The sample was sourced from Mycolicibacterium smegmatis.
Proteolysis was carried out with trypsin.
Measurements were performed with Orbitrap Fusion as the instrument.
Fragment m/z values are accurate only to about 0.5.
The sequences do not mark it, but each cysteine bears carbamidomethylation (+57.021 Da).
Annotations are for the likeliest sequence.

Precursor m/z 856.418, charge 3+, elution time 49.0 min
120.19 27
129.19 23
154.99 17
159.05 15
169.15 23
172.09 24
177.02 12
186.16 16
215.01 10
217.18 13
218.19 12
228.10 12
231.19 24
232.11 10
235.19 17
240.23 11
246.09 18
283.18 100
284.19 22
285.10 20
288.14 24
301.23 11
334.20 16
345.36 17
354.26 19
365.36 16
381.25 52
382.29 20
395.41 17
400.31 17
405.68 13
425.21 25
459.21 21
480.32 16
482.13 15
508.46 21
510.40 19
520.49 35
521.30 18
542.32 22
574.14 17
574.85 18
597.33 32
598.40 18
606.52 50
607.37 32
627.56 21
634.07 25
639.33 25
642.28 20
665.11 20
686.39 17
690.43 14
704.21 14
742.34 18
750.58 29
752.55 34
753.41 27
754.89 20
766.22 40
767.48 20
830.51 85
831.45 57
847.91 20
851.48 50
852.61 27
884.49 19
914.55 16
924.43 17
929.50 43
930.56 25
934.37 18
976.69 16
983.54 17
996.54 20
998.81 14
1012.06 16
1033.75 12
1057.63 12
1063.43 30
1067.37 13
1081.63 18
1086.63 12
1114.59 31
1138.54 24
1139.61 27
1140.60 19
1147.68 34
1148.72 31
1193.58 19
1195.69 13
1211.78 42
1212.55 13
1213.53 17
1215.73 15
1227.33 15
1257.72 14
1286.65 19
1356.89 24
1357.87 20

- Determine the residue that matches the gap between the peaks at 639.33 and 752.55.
  With a residue mass of 113.08, leucine or isoleucine (L/I) matches the gap of 113.22.

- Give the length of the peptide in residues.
  The peptide has 25 residues.

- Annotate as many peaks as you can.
  * 284.19 = y2
* 381.25 = y3
* 686.39 = y6
* 830.51 = y8
* 929.50 = y9
* 1057.63 = y10
* 1114.59 = y11
* 606.52 = y12++
* 639.33 = b6
* 752.55 = b7
* 851.48 = b8
* 1081.63 = b10
* 1138.54 = b11
* 129.19 = y1-H2O
* 217.18 = a2
* 120.19 = F immonium
* 831.45 = y8 isotope
* 852.61 = b8 isotope
* 930.56 = y9 isotope

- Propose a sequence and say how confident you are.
  LMAGHELVTEGFAPGQVGSSAM(+15.99)PHK (99%)

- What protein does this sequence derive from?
  Adenylosuccinate lyase (purB, A0R4I6), residues 261 to 285.

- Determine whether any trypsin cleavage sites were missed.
  There are none.